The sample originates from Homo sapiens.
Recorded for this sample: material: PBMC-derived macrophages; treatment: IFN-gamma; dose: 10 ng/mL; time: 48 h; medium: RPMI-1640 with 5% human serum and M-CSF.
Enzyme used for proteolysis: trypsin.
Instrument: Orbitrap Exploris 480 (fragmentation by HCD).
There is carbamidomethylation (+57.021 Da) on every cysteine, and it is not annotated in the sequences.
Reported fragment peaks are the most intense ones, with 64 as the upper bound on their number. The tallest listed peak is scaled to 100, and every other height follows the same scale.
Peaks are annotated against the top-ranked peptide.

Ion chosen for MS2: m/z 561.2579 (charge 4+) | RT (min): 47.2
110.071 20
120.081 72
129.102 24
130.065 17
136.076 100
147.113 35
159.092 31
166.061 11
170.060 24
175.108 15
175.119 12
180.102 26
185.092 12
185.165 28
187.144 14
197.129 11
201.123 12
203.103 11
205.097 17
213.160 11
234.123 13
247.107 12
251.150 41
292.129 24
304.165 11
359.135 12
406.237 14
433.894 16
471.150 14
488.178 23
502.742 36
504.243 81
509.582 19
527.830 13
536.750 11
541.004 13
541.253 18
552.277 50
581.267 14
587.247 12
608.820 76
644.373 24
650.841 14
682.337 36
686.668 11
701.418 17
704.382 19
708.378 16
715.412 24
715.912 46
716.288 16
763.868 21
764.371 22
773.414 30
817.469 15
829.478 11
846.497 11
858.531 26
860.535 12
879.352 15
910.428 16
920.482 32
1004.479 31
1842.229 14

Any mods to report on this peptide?
Yes, it bears oxidation on M8.

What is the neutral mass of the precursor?
It is 2241.002 Da, since (m/z − 1.00728) × 4 gives that value.

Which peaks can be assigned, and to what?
{"y1+ +K": 147.11, "y8+": 1004.48, "y8++": 502.74, "y9++ +V": 552.28, "y10++ +L": 608.82, "y11++ +M(+15.99)": 682.34, "y12++ +Y": 763.87, "y12+++": 509.58, "b3+ +WGD": 359.14, "b4+ +E": 488.18, "b5+ +V": 587.25, "b6+ +E": 716.29, "b7+ +Y": 879.35, "y1-H2O+": 129.10, "internal-LV-CO": 185.17, "internal-LV": 213.16, "imm(H)": 110.07, "imm(F)": 120.08, "imm(Y)": 136.08, "imm(W)": 159.09, "y12++ isotope": 764.37}

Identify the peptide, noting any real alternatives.
WGDEVEYM(+15.99)LVSFDHENKK
Match probability: 0.99